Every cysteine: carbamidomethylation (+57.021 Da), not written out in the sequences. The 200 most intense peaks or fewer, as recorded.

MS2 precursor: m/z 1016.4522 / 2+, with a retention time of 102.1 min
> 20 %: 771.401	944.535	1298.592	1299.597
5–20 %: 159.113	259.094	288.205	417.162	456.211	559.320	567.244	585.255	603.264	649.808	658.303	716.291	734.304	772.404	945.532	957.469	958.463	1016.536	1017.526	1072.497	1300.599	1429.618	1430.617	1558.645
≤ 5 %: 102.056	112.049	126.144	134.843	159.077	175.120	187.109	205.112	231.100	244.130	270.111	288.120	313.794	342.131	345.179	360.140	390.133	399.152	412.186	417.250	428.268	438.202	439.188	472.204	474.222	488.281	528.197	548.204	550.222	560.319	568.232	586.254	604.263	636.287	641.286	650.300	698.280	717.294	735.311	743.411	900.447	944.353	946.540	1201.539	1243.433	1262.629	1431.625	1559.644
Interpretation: SVGTEEMPEDGEPDAAELR - 99%
Intensity explained: 76%
Source protein: E3 ubiquitin-protein ligase synoviolin (SYVN1, Q86TM6)
Protein positions: 586-604
Protein's organism: Homo sapiens
Measured neutral mass: 2030.890 Da
Stretches of unproven order: S1-V2, P13-D14
Fragment matches: {"175.120": "y1", "288.205": "y2", "417.250": "y3", "488.281": "y4", "559.320": "y5", "771.401": "y7", "900.447": "y8", "957.469": "y9", "1072.497": "y10", "1201.539": "y11", "1298.592": "y12", "649.808": "y12++", "1429.618": "y13", "187.109": "b2", "244.130": "b3", "345.179": "b4", "474.222": "b5", "603.264": "b6", "734.304": "b7", "641.286": "y12-NH3++", "456.211": "b5-H2O", "585.255": "b6-H2O", "716.291": "b7-H2O", "159.113": "a2", "159.077": "internal GT", "231.100": "internal TE", "259.094": "internal EE", "270.111": "internal GTE-H2O", "288.120": "internal GTE", "342.131": "internal PED", "360.140": "internal TEE", "390.133": "internal EEM", "399.152": "internal PEDG", "417.162": "internal GTEE", "528.197": "internal PEDGE", "102.056": "imm(E)", "560.319": "y5 M+1", "586.254": "b6-H2O M+1", "604.263": "b6 M+1", "717.294": "b7-H2O M+1", "735.311": "b7 M+1", "772.404": "y7 M+1", "1299.597": "y12 M+1", "1300.599": "y12 M+2", "1430.617": "y13 M+1", "1431.625": "y13 M+2"}

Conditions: Species of origin: Homo sapiens. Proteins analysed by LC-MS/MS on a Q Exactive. Sample conditions: method: Q Exactive, LC-MS/MS. Dissociation method: HCD.